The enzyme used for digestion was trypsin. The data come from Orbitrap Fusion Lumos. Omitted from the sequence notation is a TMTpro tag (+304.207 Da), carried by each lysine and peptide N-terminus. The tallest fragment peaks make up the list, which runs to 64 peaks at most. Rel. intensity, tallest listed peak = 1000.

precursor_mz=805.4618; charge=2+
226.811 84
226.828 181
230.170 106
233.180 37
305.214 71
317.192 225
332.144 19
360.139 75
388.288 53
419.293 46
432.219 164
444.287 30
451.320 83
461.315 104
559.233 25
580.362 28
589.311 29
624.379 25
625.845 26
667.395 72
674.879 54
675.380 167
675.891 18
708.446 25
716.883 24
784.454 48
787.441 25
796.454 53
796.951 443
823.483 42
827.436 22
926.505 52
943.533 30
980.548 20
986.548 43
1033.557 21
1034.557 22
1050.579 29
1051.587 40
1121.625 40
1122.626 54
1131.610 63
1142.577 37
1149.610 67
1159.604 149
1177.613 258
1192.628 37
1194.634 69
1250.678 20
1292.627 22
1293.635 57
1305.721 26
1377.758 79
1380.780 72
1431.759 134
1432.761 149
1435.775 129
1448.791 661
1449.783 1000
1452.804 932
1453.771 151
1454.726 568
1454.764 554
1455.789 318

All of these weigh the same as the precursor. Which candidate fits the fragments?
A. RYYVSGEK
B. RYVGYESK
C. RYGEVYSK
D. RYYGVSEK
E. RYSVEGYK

RYYGVSEK, choice D. Count of matched b and y ions: 9 for A, 8 for B, 6 for C, 11 for D and 6 for E.

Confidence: very high, 99%
Identified fragments: whole tag at 305.214, y1 at 451.320, b1 at 461.315, y2 at 580.362, b2 at 624.379, y3 at 667.395, b3 at 787.441, p-18^2 at 796.454, p-17^2 at 796.951, y5 at 823.483, b4-17 at 827.436, b5-17 at 926.505, b5 at 943.533, y6 at 986.548, y7-18 at 1131.610, b7-17 at 1142.577, y7 at 1149.610, b7 at 1159.604